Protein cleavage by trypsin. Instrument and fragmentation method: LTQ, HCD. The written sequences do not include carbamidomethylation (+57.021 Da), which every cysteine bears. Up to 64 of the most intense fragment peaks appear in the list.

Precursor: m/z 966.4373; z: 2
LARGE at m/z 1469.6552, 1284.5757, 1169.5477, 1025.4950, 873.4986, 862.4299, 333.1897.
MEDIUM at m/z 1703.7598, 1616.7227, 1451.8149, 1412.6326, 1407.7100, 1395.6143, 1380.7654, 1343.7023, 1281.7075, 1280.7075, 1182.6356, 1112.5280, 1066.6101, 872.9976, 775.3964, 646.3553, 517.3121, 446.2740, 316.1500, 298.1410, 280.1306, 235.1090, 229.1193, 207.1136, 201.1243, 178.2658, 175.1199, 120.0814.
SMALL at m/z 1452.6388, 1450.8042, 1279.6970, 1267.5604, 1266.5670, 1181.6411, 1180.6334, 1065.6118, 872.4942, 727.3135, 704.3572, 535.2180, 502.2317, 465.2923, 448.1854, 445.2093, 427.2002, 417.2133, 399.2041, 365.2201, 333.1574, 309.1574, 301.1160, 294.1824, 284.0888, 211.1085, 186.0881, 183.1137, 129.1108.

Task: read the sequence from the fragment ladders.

Precursor m/z 966.4373, charge 2+, neutral mass 1930.860 Da.

The y ions, taken from the C-terminus, build up from water plus a proton (19.018):
y1 175.1199: +156.1021 = R
y3 333.1897: +158.0698 = a gap that may be A + S, or G + T (this step gives no order)
y4 446.2740: +113.0843 = L/I
y5 517.3121: +71.0381 = A
y6 646.3553: +129.0432 = E
y7 775.3964: +129.0411 = E
y8 862.4299: +87.0335 = S
y9 1025.4950: +163.0651 = Y
y10 1112.5280: +87.0330 = S
y11 1169.5477: +57.0197 = G
y12 1284.5757: +115.0280 = D
y13 1412.6326: +128.0569 = Q
y14 1469.6552: +57.0226 = G
y15 1616.7227: +147.0675 = F
y16 1703.7598: +87.0371 = S
From the last y ion to the whole peptide (MH+): 228.11 = a gap that may be D + L/I, or E + V, or M + P (this step gives no order)

In the b series, reading runs from the N-terminus and begins at a proton (1.007):
b2 229.1193: +228.1120 = a gap that may be D + L/I, or E + V, or M + P (this step gives no order)
b3 316.1500: +87.0307 = S

That gives {228.1120}SFGQDGSYSEEAL{158.0698}R; these steps do not settle the rest. Each L may be isoleucine.

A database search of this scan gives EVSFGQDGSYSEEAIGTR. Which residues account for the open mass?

The gap of 228.1120 is EV, calculated 228.111.
The gap of 158.0698 is GT, calculated 158.069.
Whole peptide: calculated 1930.854 Da, measured 1930.860.

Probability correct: 99%
Ion assignments: 120.0814 (imm F), 175.1199 (y1), 186.0881 (int GQ), 201.1243 (a2), 207.1136 (int SF-CO), 211.1085 (b2-H2O), 229.1193 (b2), 235.1090 (int SF), 298.1410 (b3-H2O), 301.1160 (int GQD), 316.1500 (b3), 333.1574 (int FGQ), 333.1897 (y3), 445.2093 (b4-H2O), 446.2740 (y4), 448.1854 (int FGQD), 502.2317 (b5-H2O), 517.3121 (y5), 646.3553 (y6), 775.3964 (y7), 862.4299 (y8), 1025.4950 (y9), 1112.5280 (y10), 1169.5477 (y11), 1266.5670 (y12-H2O), 1267.5604 (y12-NH3), 1284.5757 (y12), 1395.6143 (y13-NH3), 1412.6326 (y13), 1452.6388 (y14-NH3), 1469.6552 (y14), 1616.7227 (y15), 1703.7598 (y16)